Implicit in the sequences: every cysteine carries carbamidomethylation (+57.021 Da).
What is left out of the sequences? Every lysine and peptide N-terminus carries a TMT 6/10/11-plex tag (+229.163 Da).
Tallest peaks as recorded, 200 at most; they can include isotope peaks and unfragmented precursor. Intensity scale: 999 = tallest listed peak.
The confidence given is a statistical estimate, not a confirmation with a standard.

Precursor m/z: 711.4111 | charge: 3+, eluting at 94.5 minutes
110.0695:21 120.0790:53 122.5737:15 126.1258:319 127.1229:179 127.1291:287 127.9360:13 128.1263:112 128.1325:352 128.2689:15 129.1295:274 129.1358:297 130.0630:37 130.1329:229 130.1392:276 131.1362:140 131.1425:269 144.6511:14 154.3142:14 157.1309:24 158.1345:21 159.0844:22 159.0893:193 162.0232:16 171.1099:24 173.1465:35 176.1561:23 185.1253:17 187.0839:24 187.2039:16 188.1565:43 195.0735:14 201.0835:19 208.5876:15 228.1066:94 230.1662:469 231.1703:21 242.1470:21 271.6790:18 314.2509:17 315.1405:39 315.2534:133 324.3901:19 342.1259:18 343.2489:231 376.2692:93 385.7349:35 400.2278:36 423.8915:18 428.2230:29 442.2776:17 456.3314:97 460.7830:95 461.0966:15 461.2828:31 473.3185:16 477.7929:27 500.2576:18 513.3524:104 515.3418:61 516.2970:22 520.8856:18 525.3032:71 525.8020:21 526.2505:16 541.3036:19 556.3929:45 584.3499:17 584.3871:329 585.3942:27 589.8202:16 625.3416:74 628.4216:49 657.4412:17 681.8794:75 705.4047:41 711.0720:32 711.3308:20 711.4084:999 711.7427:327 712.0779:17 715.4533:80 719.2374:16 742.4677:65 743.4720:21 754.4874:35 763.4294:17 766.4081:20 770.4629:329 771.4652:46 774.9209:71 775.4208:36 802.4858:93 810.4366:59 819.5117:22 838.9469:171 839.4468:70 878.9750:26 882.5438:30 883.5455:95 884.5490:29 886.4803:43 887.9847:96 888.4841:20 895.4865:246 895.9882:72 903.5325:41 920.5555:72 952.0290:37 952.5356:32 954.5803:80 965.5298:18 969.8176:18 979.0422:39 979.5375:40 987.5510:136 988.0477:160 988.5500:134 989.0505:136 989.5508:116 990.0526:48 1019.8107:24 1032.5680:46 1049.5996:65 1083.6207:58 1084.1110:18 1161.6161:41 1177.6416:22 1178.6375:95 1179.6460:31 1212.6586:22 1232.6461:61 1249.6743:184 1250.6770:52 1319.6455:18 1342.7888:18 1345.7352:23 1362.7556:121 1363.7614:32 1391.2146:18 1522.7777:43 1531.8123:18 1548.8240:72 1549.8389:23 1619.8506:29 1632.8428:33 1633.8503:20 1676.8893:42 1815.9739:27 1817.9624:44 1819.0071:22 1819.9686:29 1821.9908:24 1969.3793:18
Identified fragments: 376.2692 = y1 +K | 819.5117 = y5 | 920.5555 = y6 +T | 460.7830 = y6++ | 1049.5996 = y7 +E | 525.3032 = y7++ | 1178.6375 = y8 +E | 589.8202 = y8++ | 1249.6743 = y9 +A | 625.3416 = y9++ | 1362.7556 = y10 +L | 681.8794 = y10++ | 1548.8240 = y11 +W | 774.9209 = y11++ | 810.4366 = y12++ +A | 1676.8893 = y13 +G | 838.9469 = y13++ | 895.4865 = y14++ +L | 343.2489 = b1 +I | 456.3314 = b2 +L | 513.3524 = b3 +G | 584.3871 = b4 +A | 770.4629 = b5 +W | 883.5455 = b6 +L | 954.5803 = b7 +A | 1083.6207 = b8 +E | 1212.6586 = b9 +E | 878.9750 = b14++ | 515.3418 = y2-NH3 | 628.4216 = y3-NH3 | 715.4533 = y4-NH3 | 802.4858 = y5-NH3 | 903.5325 = y6-NH3 | 1032.5680 = y7-NH3 | 516.2970 = y7-H2O++ | 1161.6161 = y8-NH3 | 1232.6461 = y9-NH3 | 1345.7352 = y10-NH3 | 1531.8123 = y11-NH3 | 766.4081 = y11-NH3++ | 886.4803 = y14-H2O++ | 315.2534 = a1 | 556.3929 = a4 | 742.4677 = a5 | 705.4047 = precursor-H2O+++ | 711.4084 = precursor+++ | 157.1309 = LA-CO internal | 171.1099 = LG internal | 185.1253 = LA internal | 201.0835 = AE internal | 242.1470 = LGA internal | 315.1405 = GAW internal | 428.2230 = LGAW internal | 159.0893 = imm(W) | 230.1662 = tag ion | 126.1258 = tag reporter | 127.1229 = tag reporter | 127.1291 = tag reporter | 128.1263 = tag reporter | 128.1325 = tag reporter | 129.1295 = tag reporter | 129.1358 = tag reporter | 130.1329 = tag reporter | 130.1392 = tag reporter | 131.1362 = tag reporter | 131.1425 = tag reporter | 231.1703 = tag ion 13C | 461.2828 = y6++ 13C | 525.8020 = y7++ 13C | 585.3942 = b4 13C | 711.7427 = precursor+++ 13C | 712.0779 = precursor+++ 13C2 | 743.4720 = a5 13C | 771.4652 = b5 13C | 775.4208 = y11++ 13C | 839.4468 = y13++ 13C | 884.5490 = b6 13C | 895.9882 = y14++ 13C | 1179.6460 = y8 13C | 1250.6770 = y9 13C | 1363.7614 = y10 13C | 1549.8389 = y11 13C
Best match: ILGAWLAEETSSLRK
Confidence: confident, 99%
Chemical formula: C91[13C]8H164N22[15N]2O27 | Precursor error: -13.7 ppm | Bonds covered: 11 of 14 | Protein match: Neurochondrin (Ncdn, Q9Z0E0) | Position in protein: 398-412 | Protein's organism: Mus musculus

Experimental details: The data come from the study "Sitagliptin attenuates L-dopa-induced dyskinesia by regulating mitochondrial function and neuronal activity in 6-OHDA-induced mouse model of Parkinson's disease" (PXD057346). Organism of origin: Mus musculus. The study tests whether sitagliptin, an antidiabetic drug, reduces L-dopa-induced dyskinesia in a mouse model of Parkinson's disease made by unilateral 6-OHDA lesion. Lesioned mice received L-dopa with vehicle or with sitagliptin for 11 days, and striatal proteomes were compared by TMT 11-plex labelling with high-pH fractionation. The sample: run type: fraction series; material: striatum; mixed conditions: vehicle + L-dopa and sitagliptin + L-dopa; fraction: fraction 03. Proteins were subjected to digestion with trypsin. Instrument: Orbitrap Exploris 240, HCD.